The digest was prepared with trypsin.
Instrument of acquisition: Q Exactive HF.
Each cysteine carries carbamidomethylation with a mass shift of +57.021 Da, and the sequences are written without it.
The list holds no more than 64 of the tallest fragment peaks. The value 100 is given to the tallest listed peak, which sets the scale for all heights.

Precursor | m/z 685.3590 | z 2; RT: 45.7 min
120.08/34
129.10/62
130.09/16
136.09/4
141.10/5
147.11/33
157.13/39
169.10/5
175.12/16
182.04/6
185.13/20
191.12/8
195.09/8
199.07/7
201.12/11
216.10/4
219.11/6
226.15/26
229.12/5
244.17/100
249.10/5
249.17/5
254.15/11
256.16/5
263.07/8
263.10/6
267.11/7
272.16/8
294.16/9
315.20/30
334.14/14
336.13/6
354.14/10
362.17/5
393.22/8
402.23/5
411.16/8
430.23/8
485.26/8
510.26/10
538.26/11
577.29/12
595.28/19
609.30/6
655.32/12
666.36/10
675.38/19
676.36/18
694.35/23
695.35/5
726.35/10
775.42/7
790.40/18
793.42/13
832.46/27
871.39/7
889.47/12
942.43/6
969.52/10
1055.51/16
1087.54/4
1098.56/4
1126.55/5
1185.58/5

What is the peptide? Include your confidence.
  ALSEHGVVFDAPK (prob. 99%)

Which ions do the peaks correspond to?
147.11: y(1) +K; 244.17: y(2) +P; 315.20: y(3) +A; 430.23: y(4) +D; 577.29: y(5) +F; 676.36: y(6) +V; 775.42: y(7) +V; 832.46: y(8) +G; 969.52: y(9) +H; 485.26: y(9)++; 1098.56: y(10) +E; 1185.58: y(11) +S; 185.13: b(2) +AL; 272.16: b(3) +S; 538.26: b(5) +EH; 595.28: b(6) +G; 694.35: b(7) +V; 793.42: b(8) +V; 1055.51: b(10) +FD; 1126.55: b(11) +A; 129.10: y(1)-H2O; 130.09: y(1)-NH3; 226.15: y(2)-H2O; 254.15: b(3)-H2O; 157.13: a(2); 666.36: a(7); 141.10: AP-CO internal; 169.10: AP internal; 195.09: HG internal; 201.12: LS internal; 249.10: EH-H2O internal; 256.16: GVV internal; 263.10: FD internal; 267.11: EH internal; 294.16: HGV internal; 334.14: FDA internal; 336.13: SEH-H2O internal; 354.14: SEH internal; 393.22: HGVV internal; 411.16: SEHG internal; 120.08: Imm-F

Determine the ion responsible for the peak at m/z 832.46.
At m/z 832.46 the ion is y(8), which denotes the last 8 residues (GVVFDAPK), charge 1+.

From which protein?
Dihydrolipoyl dehydrogenase (lpdA, B4F0Y6, Proteus mirabilis), residues 68 to 80.